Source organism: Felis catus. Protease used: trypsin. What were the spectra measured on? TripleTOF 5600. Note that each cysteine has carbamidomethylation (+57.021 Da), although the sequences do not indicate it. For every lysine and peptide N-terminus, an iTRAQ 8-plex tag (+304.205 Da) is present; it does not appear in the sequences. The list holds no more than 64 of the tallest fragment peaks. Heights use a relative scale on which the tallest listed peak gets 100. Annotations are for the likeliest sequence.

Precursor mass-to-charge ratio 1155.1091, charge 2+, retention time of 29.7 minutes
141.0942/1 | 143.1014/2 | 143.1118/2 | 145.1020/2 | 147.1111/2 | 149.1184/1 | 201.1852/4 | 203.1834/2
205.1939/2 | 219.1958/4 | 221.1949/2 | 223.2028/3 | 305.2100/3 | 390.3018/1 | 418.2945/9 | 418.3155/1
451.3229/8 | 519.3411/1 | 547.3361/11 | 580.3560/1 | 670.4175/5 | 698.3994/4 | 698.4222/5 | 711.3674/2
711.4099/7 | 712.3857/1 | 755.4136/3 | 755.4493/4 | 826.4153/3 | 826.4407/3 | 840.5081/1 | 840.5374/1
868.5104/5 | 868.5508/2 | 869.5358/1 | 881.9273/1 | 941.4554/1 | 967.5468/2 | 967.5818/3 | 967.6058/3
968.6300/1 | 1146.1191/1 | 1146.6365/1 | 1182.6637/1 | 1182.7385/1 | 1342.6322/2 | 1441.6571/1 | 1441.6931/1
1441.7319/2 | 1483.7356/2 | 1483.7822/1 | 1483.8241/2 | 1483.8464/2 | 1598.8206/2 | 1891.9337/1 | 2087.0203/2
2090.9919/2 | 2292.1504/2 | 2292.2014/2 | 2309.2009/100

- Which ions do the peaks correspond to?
  * 451.3229 = y1
* 580.3560 = y2
* 711.4099 = y3
* 826.4407 = y4
* 941.4554 = y5
* 1342.6322 = y8
* 881.9273 = y12++
* 1891.9337 = y13
* 418.2945 = b1
* 547.3361 = b2
* 967.5818 = b6
* 1182.6637 = b8
* 1483.7822 = b10
* 1598.8206 = b11
* 390.3018 = a1
* 519.3411 = a2
* 1146.1191 = parent-H2O++
* 2309.2009 = parent
* 305.2100 = intact tag

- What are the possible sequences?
  1) IEHGIITNWDDMEK | confident

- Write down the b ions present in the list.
  b1, b2, b6, b8, b10 and b11.

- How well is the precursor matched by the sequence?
  m/z calculated: 1155.1064. Resulting error: +2.3 ppm.